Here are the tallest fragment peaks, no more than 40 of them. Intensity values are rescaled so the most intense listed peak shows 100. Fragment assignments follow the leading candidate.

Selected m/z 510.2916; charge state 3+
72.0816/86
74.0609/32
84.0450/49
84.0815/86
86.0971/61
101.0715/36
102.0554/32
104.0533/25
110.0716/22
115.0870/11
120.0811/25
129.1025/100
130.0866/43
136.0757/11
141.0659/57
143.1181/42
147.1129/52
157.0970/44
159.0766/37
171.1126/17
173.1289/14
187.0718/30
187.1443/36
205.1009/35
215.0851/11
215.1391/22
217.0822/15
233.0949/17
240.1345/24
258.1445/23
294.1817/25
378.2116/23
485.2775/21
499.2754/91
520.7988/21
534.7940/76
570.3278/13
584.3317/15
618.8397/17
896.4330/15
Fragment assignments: {"72.08": "imm(V)", "74.06": "y_1^2+", "84.05": "imm(E-H2O)", "84.08": "imm(K-NH3)", "86.10": "imm(L/I)", "101.07": "imm(Q)", "102.06": "imm(E)", "129.10": "y_1-H2O", "130.09": "y_1-NH3", "147.11": "y_1", "258.14": "y_2-NH3", "378.21": "b_6^2+", "499.28": "b_8^2+", "534.79": "b_9^2+", "584.33": "b_10^2+", "618.84": "b_11-H2O^2+"}
Hits: {"RRLEAELEAVSQK": "90%"}
PTMs: none
Chemical formula: C64H113N21O22
Theoretical neutral mass: 1527.8369 Da
Intensity explained: 58%
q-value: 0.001
Protein: CAP-Gly domain containing linker protein 2 (CLIP2, A0ABI8A3S8)
Residues: 1159-1171

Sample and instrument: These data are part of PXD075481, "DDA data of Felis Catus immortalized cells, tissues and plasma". Biological source: Felis catus. Enzymatic digestion was performed using trypsin. MS instrument: Q Exactive HF | fragmentation: HCD.